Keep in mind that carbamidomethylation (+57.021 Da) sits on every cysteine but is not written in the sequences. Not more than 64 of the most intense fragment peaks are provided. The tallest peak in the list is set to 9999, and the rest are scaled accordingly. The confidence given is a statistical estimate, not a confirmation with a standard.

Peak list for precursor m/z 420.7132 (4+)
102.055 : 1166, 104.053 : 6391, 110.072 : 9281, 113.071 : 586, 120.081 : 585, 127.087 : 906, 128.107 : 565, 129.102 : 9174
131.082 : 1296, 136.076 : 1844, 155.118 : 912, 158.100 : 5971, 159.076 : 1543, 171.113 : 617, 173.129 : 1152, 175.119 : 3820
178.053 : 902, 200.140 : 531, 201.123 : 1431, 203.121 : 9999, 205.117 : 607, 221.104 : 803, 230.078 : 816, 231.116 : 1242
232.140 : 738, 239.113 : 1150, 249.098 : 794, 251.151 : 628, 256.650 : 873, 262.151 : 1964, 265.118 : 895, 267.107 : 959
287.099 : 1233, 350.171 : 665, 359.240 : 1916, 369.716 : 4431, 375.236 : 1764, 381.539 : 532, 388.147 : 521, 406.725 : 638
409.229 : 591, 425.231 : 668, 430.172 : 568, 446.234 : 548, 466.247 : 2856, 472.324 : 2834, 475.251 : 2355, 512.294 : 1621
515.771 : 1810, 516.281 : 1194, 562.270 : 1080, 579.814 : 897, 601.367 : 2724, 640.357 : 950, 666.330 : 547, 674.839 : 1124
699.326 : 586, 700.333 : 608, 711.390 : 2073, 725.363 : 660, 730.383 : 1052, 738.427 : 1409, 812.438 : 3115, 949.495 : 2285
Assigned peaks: 175.119 y1, 262.151 y2, 375.236 y3, 512.294 y4, 256.650 y4++, 640.357 y5, 711.390 y6, 812.438 y7, 406.725 y7++, 949.495 y8, 475.251 y8++, 674.839 y12++, 725.363 y13++, 231.116 b2, 466.247 y8-H2O++, 579.814 y10-H2O++, 666.330 y12-NH3++, 203.121 a2, 131.082 internal TG-CO, 159.076 internal TG, 173.129 internal VT-CO, 201.123 internal VT, 221.104 internal HT-H2O, 230.078 internal DN, 239.113 internal HT, 251.151 internal IH, 287.099 internal GDN, 388.147 internal TGDN, 104.053 immonium M, 110.072 immonium H
Assignment: MVTGDNIHTAQHISR, 99%
Mods: none | Formula: C69H114N24O23S | Theoretical neutral mass: 1678.8209 Da | Intensity explained: 56% | Protein match: Calcium-transporting ATPase (CHLRE_02g145100v5, A0A2K3E3U6) | Protein's organism: Chlamydomonas reinhardtii | Measured neutral mass: 1678.824 Da
Another precursor seems to contribute: TKYEHELALR (3+), giving 359.240 y3, 472.324 y4, 601.367 y5, 738.427 y6

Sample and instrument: The sample was prepared from Chlamydomonas reinhardtii. The study asks how different transition zone proteins control the protein composition of cilia in Chlamydomonas reinhardtii. Cilia were isolated from wild type and three transition zone mutants (tctn1, cep290, nphp4) and profiled by label-free proteomics. The digesting enzyme was trypsin. Fragment spectra were generated by HCD and measured on Q Exactive HF.